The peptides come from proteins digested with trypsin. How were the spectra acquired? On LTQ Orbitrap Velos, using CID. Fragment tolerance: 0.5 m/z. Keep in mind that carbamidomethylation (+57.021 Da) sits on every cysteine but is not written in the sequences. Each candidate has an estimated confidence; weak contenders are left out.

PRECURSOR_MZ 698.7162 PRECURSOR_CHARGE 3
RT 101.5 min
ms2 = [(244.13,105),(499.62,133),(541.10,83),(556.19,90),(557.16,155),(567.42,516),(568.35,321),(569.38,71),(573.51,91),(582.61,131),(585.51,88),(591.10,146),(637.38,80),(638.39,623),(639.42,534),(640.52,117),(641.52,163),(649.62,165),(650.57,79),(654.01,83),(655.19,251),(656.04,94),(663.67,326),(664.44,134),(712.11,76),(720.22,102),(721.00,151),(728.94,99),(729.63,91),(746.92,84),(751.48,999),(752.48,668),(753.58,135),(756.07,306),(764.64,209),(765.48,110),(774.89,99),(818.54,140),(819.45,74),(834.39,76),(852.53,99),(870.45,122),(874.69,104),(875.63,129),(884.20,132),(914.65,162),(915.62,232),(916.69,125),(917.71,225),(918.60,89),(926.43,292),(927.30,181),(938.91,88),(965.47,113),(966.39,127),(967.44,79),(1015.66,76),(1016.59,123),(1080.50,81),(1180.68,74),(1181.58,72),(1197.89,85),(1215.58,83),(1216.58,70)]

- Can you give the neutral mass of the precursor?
  Neutral mass = 3 × (m/z − 1.00728) = 2093.127 Da.

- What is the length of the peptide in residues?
  Its length is 18 residues.

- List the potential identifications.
  SLKPDNYFNTYLAPLLPK
Confidence in the match: 99%
Alternative assignments: nothing close

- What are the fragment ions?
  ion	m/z
y2	244.13
y5	567.42
y6	638.39
y7	751.48
y8	914.65
y9	1015.66
b5	541.10
b6	655.19
b7	818.54
b8	965.47
b10	1180.68
b10^2	591.10
b12^2	728.94
b13^2	764.64
b16^2	926.43
b6-H2O	637.38
b6 13C	656.04
b7 13C	819.45

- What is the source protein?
  Uncharacterized protein (mhp535, Q600C1, Mesomycoplasma hyopneumoniae), residues 441 to 458.